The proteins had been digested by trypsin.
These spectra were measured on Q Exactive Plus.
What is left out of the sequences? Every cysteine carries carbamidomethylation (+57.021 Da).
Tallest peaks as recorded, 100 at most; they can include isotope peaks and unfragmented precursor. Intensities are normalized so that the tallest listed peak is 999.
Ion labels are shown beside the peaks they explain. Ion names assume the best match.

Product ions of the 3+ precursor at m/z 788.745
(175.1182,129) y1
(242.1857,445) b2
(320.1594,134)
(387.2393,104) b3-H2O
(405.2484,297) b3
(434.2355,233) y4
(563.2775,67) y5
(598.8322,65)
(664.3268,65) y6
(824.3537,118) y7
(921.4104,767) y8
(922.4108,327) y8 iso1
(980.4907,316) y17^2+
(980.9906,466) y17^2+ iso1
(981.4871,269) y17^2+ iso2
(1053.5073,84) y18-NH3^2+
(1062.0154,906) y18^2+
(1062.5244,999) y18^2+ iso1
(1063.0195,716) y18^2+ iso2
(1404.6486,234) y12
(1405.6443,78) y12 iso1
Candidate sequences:
#1 LKYGQTLRPICLPCTEGTTR, probability 0.90
Mods: only the fixed ones
Monoisotopic mass: 2363.2090 Da
Share of listed intensity explained: 97%
Bond coverage: 9 of 19
Order not fixed by the main ion series: L1-K2, G4-R8, P9-L12, G17-T19